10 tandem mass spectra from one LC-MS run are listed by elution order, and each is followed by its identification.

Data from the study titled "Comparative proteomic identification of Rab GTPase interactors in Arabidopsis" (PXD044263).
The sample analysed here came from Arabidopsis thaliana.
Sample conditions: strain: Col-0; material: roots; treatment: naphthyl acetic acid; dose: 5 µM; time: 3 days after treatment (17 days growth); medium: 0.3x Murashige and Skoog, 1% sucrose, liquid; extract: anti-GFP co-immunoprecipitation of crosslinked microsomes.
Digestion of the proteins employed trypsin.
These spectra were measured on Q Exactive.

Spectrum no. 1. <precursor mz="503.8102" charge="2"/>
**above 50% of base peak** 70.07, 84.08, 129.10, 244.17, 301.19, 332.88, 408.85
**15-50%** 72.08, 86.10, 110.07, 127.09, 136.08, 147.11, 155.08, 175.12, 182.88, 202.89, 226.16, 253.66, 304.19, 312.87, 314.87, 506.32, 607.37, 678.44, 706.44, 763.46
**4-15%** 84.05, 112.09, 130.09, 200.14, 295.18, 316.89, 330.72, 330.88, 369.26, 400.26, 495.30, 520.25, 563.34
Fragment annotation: 147.11 y1 +K, 244.17 y2 +P, 301.19 y3 +G, 400.26 y4 +V, 369.26 b3 +RVI, 506.32 b4 +H, 253.66 b4++, 607.37 b5 +T, 304.19 b5++, 706.44 b6 +V, 763.46 b7 +G, 129.10 y1-H2O, 130.09 y1-NH3, 226.16 y2-H2O, 295.18 b5-H2O++, 678.44 a6, 495.30 prec-NH3++, 127.09 GP-CO internal, 155.08 GP internal, 70.07 imm. P, 72.08 imm. V, 84.08 imm. K-NH3, 86.10 imm. L/I, 110.07 imm. H, 112.09 imm. R-NH3
Ranked matches:
1) RVIHTVGPK (confidence 99%)
Backbone bonds with an ion: 6 of 8 | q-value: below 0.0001

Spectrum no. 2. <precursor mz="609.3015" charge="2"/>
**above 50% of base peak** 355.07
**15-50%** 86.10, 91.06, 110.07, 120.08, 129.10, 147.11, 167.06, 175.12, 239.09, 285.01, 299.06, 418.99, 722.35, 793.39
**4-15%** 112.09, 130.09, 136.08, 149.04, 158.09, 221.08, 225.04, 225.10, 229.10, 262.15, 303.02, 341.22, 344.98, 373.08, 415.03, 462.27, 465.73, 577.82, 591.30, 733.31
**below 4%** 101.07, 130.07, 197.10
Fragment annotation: 175.12 y1 +R, 262.15 y2 +S, 462.27 y4 +TV, 722.35 y6 +ME, 793.39 y7 +A, 465.73 y8++ +H, 158.09 y1-NH3, 86.10 imm. L/I, 110.07 imm. H, 112.09 imm. R-NH3
Ranked matches:
1) LSSHAMETVSR (confidence 99%)
Backbone bonds with an ion: 6 of 10 | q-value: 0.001

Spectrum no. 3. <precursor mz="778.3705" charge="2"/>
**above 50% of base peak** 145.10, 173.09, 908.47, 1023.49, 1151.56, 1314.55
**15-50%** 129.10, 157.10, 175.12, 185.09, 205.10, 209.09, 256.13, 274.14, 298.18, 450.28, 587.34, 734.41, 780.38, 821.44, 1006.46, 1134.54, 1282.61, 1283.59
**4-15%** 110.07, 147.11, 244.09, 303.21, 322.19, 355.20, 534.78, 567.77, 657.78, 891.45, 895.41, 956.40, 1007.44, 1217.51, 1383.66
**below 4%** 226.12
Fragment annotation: 147.11 y1 +K, 303.21 y2 +R, 450.28 y3 +F, 587.34 y4 +H, 734.41 y5 +F, 821.44 y6 +S, 908.47 y7 +S, 1023.49 y8 +D, 1151.56 y9 +Q, 1282.61 y10 +M, 1383.66 y11 +T, 173.09 b2 +TA, 274.14 b3 +T, 129.10 y1-H2O, 891.45 y7-NH3, 1006.46 y8-NH3, 1134.54 y9-NH3, 567.77 y9-NH3++, 256.13 b3-H2O, 145.10 a2, 244.09 QD internal, 110.07 imm. H
Ranked matches:
1) TATMQDSSFHFRK (confidence 99%)
Backbone bonds with an ion: 11 of 12 | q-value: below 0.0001

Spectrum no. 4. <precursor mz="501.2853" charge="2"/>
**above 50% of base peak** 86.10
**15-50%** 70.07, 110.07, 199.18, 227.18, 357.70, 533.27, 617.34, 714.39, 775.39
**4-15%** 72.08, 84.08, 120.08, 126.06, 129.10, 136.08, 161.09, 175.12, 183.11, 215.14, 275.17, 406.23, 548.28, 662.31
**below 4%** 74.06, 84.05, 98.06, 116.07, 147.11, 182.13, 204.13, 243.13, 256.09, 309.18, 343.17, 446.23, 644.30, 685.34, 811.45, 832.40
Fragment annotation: 147.11 y1 +K, 204.13 y2 +G, 275.17 y3 +A, 446.23 y5 +GN, 533.27 y6 +S, 662.31 y7 +E, 775.39 y8 +L, 227.18 b2 +LL, 129.10 y1-H2O, 644.30 y7-H2O, 199.18 a2, 215.14 LE-CO internal, 243.13 LE internal, 84.05 imm. E-H2O, 84.08 imm. K-NH3, 86.10 imm. L/I
Ranked matches:
1) LLLESGNAGK (confidence 99%)
Backbone bonds with an ion: 7 of 9 | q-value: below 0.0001

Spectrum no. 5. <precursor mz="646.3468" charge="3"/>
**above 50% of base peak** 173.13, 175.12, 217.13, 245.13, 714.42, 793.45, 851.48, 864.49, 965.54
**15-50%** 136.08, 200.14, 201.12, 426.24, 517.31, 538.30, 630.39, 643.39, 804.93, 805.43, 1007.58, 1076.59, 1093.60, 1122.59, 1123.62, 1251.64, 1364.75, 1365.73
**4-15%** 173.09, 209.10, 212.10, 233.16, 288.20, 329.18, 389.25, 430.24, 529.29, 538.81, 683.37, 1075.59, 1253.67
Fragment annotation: 175.12 y1 +R, 288.20 y2 +I, 643.39 y5 +QNL, 714.42 y6 +A, 851.48 y7 +H, 426.24 y7++, 1007.58 y9 +GV, 1122.59 y10 +D, 1251.64 y11 +E, 1364.75 y12 +I, 804.93 y14++ +PF, 329.18 b3 +EAK, 173.09 a2, 805.43 y14++ 13C
Ranked matches:
1) EAKPFIEDGVHAQNLIR (confidence 99%)
Backbone bonds with an ion: 10 of 16 | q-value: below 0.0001

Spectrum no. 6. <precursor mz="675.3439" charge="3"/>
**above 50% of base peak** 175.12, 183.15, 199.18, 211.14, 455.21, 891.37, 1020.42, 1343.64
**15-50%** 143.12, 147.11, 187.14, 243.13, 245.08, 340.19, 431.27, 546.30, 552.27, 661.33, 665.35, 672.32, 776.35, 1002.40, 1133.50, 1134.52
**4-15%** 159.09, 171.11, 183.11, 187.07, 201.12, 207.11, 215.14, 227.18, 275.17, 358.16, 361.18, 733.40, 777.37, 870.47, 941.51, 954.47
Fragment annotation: 175.12 y1 +R, 431.27 y3 +QK, 546.30 y4 +D, 661.33 y5 +D, 776.35 y6 +D, 891.37 y7 +D, 1020.42 y8 +E, 1133.50 y9 +I, 1343.64 y11 +PL, 672.32 y11++, 227.18 b2 +II, 1002.40 y8-H2O, 199.18 a2, 183.15 IP-CO internal, 211.14 IP internal, 215.14 LE-CO internal, 243.13 LE internal, 245.08 ED internal, 340.19 PLE internal, 358.16 LED internal, 455.21 PLED internal, 552.27 PLEDP internal, 665.35 PLEDPL internal
Ranked matches:
1) IIPLEDPLIEDDDDQKR (confidence 99%)
Backbone bonds with an ion: 10 of 16 | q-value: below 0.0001

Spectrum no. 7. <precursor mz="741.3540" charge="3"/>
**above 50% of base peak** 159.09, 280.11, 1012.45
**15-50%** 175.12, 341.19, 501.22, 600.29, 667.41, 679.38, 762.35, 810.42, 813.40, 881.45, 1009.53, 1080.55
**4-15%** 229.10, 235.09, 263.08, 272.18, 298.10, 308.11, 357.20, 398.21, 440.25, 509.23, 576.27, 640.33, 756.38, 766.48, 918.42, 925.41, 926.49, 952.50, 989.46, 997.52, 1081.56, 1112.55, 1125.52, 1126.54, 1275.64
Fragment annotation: 341.19 y3 +HGK, 501.22 y4 +C[Carbamidomethyl], 600.29 y5 +V, 756.38 y7 +GV, 813.40 y8 +G, 926.49 y9 +L, 997.52 y10 +A, 1112.55 y11 +D, 308.11 b2 +C[Carbamidomethyl]F, 762.35 b14++, 280.11 a2, 640.33 PDGKEL internal
Ranked matches:
1) C[Carbamidomethyl]FPDGKELYDALGGVVC[Carbamidomethyl]HGK (confidence 99%)
Backbone bonds with an ion: 10 of 19 | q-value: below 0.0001

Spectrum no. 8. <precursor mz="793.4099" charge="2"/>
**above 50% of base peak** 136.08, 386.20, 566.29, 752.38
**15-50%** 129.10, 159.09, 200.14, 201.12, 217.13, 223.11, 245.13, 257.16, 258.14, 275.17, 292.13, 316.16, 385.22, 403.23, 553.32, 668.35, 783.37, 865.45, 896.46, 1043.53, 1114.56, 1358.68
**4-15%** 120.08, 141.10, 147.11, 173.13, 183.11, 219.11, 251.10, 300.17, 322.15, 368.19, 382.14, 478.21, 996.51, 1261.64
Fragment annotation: 553.32 y4, 668.35 y5 +D, 783.37 y6 +D, 896.46 y7 +L, 1043.53 y8 +F, 1114.56 y9 +A, 1261.64 y10 +F, 1358.68 y11 +P, 200.14 a2, 316.16 PFA internal, 120.08 imm. F
Ranked matches:
1) NIPFAFLDDIHQR (confidence 99%)
Backbone bonds with an ion: 8 of 12 | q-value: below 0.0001

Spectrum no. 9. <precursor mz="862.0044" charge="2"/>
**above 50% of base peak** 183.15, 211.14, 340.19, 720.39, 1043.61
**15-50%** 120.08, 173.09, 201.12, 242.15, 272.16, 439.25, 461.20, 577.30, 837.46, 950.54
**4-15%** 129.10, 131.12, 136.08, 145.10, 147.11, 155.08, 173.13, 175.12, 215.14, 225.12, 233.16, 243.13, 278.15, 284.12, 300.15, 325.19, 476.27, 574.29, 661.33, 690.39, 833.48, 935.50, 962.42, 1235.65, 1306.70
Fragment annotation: 147.11 y1 +K, 476.27 y4 +SEL, 720.39 y6 +PF, 833.48 y7 +I, 1043.61 y9 +PI, 242.15 b2 +LQ, 129.10 y1-H2O, 225.12 b2-NH3, 340.19 PIE internal, 439.25 PIEV internal, 461.20 PFSE internal, 574.29 PFSEL internal, 120.08 imm. F
Ranked matches:
1) LQPIEVPIIPFSELK (confidence 90%)
Backbone bonds with an ion: 6 of 14 | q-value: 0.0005

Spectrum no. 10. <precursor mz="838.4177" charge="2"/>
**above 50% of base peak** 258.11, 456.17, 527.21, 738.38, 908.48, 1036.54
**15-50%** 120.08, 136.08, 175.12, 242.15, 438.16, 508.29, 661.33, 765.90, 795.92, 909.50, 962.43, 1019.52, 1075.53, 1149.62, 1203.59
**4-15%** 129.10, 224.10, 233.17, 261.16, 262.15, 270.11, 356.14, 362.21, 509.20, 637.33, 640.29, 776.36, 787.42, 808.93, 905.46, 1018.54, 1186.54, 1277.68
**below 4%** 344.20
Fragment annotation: 175.12 y1 +R, 262.15 y2 +S, 508.29 y4 +FV, 637.33 y5 +E, 738.38 y6 +T, 908.48 y8 +AV, 1036.54 y9 +Q, 1149.62 y10 +I, 1277.68 y12 +GA, 270.11 b3 +[Gln->pyro-Glu]-QSA, 456.17 b5 +EG, 527.21 b6 +A, 640.29 b7 +I, 344.20 y3-NH3, 1018.54 y9-H2O, 1019.52 y9-NH3, 438.16 b5-H2O, 509.20 b6-H2O, 242.15 IQ internal, 258.11 AEG internal, 120.08 imm. F
Ranked matches:
1) [Gln->pyro-Glu]-QSAEGAIQAVTEFVSR (confidence 99%)
Backbone bonds with an ion: 11 of 15 | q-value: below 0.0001